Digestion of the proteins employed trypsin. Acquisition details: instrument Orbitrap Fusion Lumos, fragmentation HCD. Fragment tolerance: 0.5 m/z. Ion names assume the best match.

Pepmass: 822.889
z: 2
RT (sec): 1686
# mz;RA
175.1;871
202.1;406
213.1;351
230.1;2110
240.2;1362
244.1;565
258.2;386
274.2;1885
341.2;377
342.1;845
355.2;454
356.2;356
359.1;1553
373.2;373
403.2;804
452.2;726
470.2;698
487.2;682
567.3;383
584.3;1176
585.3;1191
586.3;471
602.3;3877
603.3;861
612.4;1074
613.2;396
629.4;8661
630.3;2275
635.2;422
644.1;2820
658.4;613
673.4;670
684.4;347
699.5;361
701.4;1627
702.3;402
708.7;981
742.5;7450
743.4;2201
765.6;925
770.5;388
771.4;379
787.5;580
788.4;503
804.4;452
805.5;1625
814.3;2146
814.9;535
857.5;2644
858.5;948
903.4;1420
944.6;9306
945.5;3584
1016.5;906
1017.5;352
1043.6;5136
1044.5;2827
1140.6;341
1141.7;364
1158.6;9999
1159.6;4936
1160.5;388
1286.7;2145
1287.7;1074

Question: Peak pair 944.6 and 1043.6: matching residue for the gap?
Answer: A gap of 99.0 fits valine (V), residue mass 99.1.

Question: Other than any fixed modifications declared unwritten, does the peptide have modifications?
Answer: No modification to report.

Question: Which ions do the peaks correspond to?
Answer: 175.1 -> y1 +R, 274.2 -> y2 +V, 403.2 -> y3 +E, 629.4 -> y5 +PE, 742.5 -> y6 +I, 857.5 -> y7 +D, 944.6 -> y8 +S, 1043.6 -> y9 +V, 1158.6 -> y10 +D, 1286.7 -> y11 +K, 644.1 -> y11 2+, 708.7 -> y12 2+ +E, 765.6 -> y13 2+ +N, 230.1 -> b2 +DN, 359.1 -> b3 +E, 487.2 -> b4 +K, 602.3 -> b5 +D, 701.4 -> b6 +V, 788.4 -> b7 +S, 903.4 -> b8 +D, 452.2 -> b8 2+, 1016.5 -> b9 +I, 612.4 -> y5-NH3, 1140.6 -> y10-H2O, 1141.7 -> y10-NH3, 699.5 -> y12-H2O 2+, 213.1 -> b2-NH3, 341.2 -> b3-H2O, 342.1 -> b3-NH3, 470.2 -> b4-NH3, 584.3 -> b5-H2O, 585.3 -> b5-NH3, 684.4 -> b6-NH3, 770.5 -> b7-H2O, 202.1 -> a2, 673.4 -> a6, 814.3 -> precursor-H2O 2+, 586.3 -> b5-NH3 13C, 603.3 -> b5 13C, 613.2 -> y5-NH3 13C, 630.3 -> y5 13C, 702.3 -> b6 13C, 743.4 -> y6 13C, 858.5 -> y7 13C, 945.5 -> y8 13C, 1017.5 -> b9 13C, 1044.5 -> y9 13C, 1159.6 -> y10 13C, 1287.7 -> y11 13C

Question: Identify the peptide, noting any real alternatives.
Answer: DNEKDVSDIPEEVR (99%)

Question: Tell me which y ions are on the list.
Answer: y1, y2, y3, y5, y6, y7, y8, y9, y10, y11, y12 and y13.

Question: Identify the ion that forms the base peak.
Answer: Ion: y10. m/z: 1158.6. Corresponds to the last 10 residues (DVSDIPEEVR), charge 1+.

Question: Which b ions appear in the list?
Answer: b2, b3, b4, b5, b6, b7, b8 and b9.

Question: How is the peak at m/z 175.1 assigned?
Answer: m/z 175.1 = y1; the last residue (R), charge 1+.